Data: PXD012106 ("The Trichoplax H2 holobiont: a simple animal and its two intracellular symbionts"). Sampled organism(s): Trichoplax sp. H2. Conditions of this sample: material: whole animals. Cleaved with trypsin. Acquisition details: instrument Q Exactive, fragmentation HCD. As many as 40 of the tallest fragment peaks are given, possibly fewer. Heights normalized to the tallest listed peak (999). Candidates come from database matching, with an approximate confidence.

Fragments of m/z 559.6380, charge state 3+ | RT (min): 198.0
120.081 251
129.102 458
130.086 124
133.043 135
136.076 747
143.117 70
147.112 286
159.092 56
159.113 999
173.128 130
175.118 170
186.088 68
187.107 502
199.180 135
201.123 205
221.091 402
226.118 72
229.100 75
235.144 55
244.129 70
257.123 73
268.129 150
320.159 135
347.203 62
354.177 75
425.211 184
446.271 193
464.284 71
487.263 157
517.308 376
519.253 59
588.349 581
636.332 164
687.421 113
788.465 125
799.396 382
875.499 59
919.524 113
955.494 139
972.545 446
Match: SVAGGAYVPSTVAAVTAR (very strong, 99%)
Theoretical neutral mass: 1675.8893 Da; Mass error: +1.7 ppm; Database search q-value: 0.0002; Measured neutral mass: 1675.892 Da
Explained peaks:
136.08	imm(Y)
159.11	a2
173.13	internal TV-CO
175.12	y1
186.09	internal AGG
187.11	b2
201.12	internal TV
257.12	internal AGGA
347.20	y3
354.18	b5-H2O
425.21	b6-H2O
446.27	y4
517.31	y5
588.35	y6
687.42	y7
788.47	y8
875.50	y9
972.55	y10